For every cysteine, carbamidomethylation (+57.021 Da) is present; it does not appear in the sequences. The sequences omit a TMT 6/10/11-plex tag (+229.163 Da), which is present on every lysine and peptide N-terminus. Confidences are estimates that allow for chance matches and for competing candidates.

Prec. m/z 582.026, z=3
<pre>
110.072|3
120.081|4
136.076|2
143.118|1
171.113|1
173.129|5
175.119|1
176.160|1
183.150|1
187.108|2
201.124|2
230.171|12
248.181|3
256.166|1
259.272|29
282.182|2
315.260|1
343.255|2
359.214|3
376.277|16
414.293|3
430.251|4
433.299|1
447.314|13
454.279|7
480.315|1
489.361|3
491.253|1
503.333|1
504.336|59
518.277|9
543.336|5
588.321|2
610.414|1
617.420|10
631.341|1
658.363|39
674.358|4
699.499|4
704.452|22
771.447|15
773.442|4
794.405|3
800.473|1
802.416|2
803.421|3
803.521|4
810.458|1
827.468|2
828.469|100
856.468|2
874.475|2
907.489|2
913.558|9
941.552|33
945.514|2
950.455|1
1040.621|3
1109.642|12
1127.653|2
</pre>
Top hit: EALDLGLVSIGAK (0.99)
Modified residues: only the fixed ones | Elemental formula: C73[13C]8H140N16[15N]2O23 | Bond coverage: 12 of 12 | Source protein: Probable enoyl-CoA hydratase (fadB, P94549) | Organism: Bacillus subtilis | Measured neutral mass: 1743.056 Da | Order taken from the database: none
Peaks accounted for: 143.118 (int LG-28), 171.113 (int LG), 173.129 (int SI-28), 187.108 (int VS), 201.124 (int SI), 230.171 (tag ion), 359.214 (b1), 376.277 (y1), 430.251 (b2), 447.314 (y2), 504.336 (y3), 543.336 (b3), 617.420 (y4), 658.363 (b4), 704.452 (y5), 771.447 (b5), 800.473 (a6), 803.521 (y6), 810.458 (b6-18), 828.469 (b6), 913.558 (a7), 941.552 (b7), 1040.621 (b8), 1109.642 (b9-18), 1127.653 (b9)

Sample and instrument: Organism of origin: Bacillus subtilis PY79. Conditions of this sample: strain: PY79; material: mature spores; extract: high pH reversed-phase peptide fraction; fraction: 5. Protease for the digest: trypsin. Data were collected on Orbitrap Fusion.